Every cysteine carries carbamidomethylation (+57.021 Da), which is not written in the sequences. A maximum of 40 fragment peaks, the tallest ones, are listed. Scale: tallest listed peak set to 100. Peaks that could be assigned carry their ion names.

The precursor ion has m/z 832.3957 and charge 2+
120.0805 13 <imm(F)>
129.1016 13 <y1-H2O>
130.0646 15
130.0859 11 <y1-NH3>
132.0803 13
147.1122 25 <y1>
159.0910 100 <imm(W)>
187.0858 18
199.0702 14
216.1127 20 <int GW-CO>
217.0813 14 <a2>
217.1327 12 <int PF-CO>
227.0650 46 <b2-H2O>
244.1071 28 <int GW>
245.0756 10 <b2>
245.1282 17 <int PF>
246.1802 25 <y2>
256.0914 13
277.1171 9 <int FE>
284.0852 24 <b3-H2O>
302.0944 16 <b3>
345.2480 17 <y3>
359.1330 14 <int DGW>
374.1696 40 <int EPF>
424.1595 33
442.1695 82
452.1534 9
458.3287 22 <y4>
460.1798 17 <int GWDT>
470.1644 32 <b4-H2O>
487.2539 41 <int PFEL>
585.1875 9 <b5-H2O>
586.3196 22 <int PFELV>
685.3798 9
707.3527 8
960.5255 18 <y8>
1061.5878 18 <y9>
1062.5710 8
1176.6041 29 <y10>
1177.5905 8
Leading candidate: EDGWDTEPFELVVK - 99%
Molecular formula: C76H110N16O26
Calculated monoisotopic mass: 1662.7777 Da
Precursor mass error: -0.5 ppm
From protein: Metallodipeptidase (DASC09_003940, A0AAV5QEC6)

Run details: The analysed material came from Saccharomycopsis capsularis. Sample details: strain: CBS5638; material: cells; treatment: sporulation; time: 24 days; medium: YM agar. Digestion of the proteins employed trypsin. The experiment used Q Exactive as its mass spectrometer. Multiply charged fragments may be listed at their singly charged m/z, since the data were charge-deconvoluted.